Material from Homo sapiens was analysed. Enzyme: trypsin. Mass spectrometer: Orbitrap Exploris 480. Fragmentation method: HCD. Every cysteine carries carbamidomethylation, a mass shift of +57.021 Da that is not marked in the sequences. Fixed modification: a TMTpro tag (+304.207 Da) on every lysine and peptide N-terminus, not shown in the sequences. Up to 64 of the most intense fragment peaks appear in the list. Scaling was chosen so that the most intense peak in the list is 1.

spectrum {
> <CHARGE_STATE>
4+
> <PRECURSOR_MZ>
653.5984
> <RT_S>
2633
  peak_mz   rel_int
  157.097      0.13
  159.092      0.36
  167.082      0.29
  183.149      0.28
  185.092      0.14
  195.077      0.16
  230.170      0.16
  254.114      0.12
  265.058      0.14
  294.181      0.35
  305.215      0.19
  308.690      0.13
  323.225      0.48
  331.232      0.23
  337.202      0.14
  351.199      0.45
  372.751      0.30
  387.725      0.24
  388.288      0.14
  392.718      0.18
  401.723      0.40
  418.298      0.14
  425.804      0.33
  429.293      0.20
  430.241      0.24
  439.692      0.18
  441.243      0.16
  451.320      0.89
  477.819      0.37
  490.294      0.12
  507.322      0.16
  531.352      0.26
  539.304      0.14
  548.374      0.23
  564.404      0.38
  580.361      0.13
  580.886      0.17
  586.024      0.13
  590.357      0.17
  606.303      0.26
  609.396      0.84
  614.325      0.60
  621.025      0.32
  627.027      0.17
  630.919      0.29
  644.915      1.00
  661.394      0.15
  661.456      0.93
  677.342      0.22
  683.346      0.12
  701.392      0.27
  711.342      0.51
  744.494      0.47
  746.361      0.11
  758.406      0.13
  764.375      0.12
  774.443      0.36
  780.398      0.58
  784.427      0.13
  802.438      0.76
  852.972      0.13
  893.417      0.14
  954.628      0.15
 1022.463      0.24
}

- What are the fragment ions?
  430.24 (y4), 614.33 (y6 +PS), 439.69 (y8^2 +PS(ph)), 418.30 (b1 +L), 425.80 (b2^2 +K), 531.35 (b5^2 +PGG), 580.89 (b6^2 +V), 609.40 (b7^2 +G), 644.92 (b8^2 +A), 683.35 (y7-H3PO4), 780.40 (y8-H3PO4), 305.22 (whole tag)

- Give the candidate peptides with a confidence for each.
  LKPGGVGAPSSSSPS(ph)PSPSAR (confident, 98%)

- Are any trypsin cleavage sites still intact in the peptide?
  No, none.

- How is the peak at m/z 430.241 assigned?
  m/z 430.241 represents y4, namely the last 4 residues (PSAR), charge 1+.